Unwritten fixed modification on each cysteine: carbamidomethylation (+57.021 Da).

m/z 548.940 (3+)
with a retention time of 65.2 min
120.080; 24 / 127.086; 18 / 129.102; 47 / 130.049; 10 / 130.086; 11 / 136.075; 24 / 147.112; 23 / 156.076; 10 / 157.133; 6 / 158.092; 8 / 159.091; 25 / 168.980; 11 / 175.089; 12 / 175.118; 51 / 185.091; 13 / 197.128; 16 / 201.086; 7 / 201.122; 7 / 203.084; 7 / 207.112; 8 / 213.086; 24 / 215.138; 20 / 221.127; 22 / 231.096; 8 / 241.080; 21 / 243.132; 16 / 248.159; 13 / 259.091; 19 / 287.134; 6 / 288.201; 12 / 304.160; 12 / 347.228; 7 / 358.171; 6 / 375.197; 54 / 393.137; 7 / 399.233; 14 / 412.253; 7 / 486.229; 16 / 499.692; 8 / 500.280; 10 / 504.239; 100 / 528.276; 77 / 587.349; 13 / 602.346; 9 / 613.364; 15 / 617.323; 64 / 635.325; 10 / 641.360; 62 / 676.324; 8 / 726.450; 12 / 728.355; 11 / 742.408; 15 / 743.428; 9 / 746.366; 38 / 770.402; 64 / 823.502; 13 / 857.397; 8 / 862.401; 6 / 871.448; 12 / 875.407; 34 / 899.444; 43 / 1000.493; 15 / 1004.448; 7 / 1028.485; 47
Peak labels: 175.12 -> y1 +R; 304.16 -> y2 +E; 375.20 -> y3 +A; 504.24 -> y4 +E; 617.32 -> y5 +I; 746.37 -> y6 +E; 875.41 -> y7 +E; 1004.45 -> y8 +E; 399.23 -> b3 +RIE; 528.28 -> b4 +E; 641.36 -> b5 +L; 770.40 -> b6 +E; 899.44 -> b7 +E; 1028.49 -> b8 +E; 158.09 -> y1-NH3; 287.13 -> y2-NH3; 358.17 -> y3-NH3; 486.23 -> y4-H2O; 728.36 -> y6-H2O; 857.40 -> y7-H2O; 127.09 -> b2-NH3++; 500.28 -> a4; 613.36 -> a5; 742.41 -> a6; 871.45 -> a7; 1000.49 -> a8; 201.09 -> int EA; 215.14 -> int IE-CO; 231.10 -> int EE-CO; 241.08 -> int EE-H2O; 243.13 -> int IE; 259.09 -> int EE
Sequence: RIEELEEEIEAER 50% / RIEELEEELEAER 50%
The I/L forms fit the peaks equally well.
Precursor neutral mass: 1643.798 Da

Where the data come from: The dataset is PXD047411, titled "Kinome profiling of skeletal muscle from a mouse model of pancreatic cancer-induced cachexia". Sampled organism(s): Mus musculus. Experimental condition: strain: C57BL/6J; material: quadriceps muscle; extract: multiplexed kinase inhibitor bead enrichment. Peptides were generated by digestion with trypsin. Instrument = Q Exactive HF; fragmentation = HCD.